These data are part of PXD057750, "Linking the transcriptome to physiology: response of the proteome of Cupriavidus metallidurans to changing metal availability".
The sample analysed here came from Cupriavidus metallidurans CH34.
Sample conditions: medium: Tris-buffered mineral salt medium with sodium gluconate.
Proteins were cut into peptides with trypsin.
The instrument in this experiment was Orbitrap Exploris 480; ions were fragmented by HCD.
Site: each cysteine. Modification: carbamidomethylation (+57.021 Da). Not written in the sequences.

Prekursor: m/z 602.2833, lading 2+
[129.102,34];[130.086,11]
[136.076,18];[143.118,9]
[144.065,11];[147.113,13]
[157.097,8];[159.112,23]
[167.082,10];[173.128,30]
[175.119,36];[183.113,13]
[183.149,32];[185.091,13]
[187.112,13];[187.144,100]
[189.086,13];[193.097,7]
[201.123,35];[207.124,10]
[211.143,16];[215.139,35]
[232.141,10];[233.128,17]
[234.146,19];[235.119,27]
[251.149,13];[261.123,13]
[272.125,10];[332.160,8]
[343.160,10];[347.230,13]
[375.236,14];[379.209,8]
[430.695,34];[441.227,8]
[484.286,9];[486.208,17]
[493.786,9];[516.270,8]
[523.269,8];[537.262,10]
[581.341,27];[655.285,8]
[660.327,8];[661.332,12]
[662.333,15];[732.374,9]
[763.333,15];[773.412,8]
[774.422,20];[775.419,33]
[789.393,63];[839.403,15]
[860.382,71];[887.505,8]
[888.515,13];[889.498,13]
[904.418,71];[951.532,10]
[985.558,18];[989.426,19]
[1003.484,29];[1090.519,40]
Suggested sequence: TLEPCSHFGR
Certainty: 99%
Theoretical neutral mass: 1202.5502 Da
Error: +1.5 ppm
Share of listed intensity explained: 27%
Backbone bonds with an ion: 7 of 9
From protein: Riboflavin biosynthesis protein RibD (ribD, Q1LJW5)
Residues: 77-86
Cleavage: one end was not made by the enzyme
Order not shown by the fragments: T1-L2, C5-S6
Peak identities: 175.119 = y1, 232.141 = y2, 379.209 = y3, 516.270 = y4, 763.333 = y6, 860.382 = y7, 430.695 = y7++, 989.426 = y8, 215.139 = b2, 486.208 = y8-H2O++, 187.144 = a2